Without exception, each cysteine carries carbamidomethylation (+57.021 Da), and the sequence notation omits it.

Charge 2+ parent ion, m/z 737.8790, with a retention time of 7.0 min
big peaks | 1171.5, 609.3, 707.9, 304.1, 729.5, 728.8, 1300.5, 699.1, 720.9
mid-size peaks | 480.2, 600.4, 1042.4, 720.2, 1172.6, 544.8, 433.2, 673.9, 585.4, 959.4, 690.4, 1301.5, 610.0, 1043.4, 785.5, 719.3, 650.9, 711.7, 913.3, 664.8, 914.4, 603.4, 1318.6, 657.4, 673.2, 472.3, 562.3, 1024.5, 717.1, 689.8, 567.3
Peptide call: KEEELRKEEER [very strong, 99%]
PTMs: none; Elemental formula: C60H103N19O24; Backbone bonds with an ion: 9 of 10; From protein: Drebrin (DBN1, Q16643); Residues: 186-196; Neutral mass: 1473.743 Da; Order not fixed by the main ion series: L5-R6
Ion assignments:
  304.1 y2
  433.2 y3
  480.2 y7++
  544.8 y8++
  562.3 y4
  600.4 y9-H2O++
  609.3 y9++
  650.9 b10++
  664.8 y10-H2O++
  673.2 y5-NH3
  673.9 y10++
  690.4 y5
  728.8 p-H2O++
  785.5 b6
  913.3 b7
  959.4 y7
  1024.5 b8-H2O
  1042.4 b8
  1043.4 b8 M+1
  1171.5 b9
  1172.6 b9 M+1
  1300.5 b10
  1301.5 b10 M+1

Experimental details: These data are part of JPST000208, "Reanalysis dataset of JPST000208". The sample was sourced from Homo sapiens. SILAC-labelled cell lysates (SW480 light, SW620 heavy) mixed, digested, separated by strong cation exchange fractionation followed by reversed-phase nanoLC-MS/MS with CID on an LTQ Orbitrap Velos. Digest: trypsin. The spectra were recorded on LTQ Orbitrap Velos. Low-resolution MS/MS; allow 0.5 m/z on fragment masses.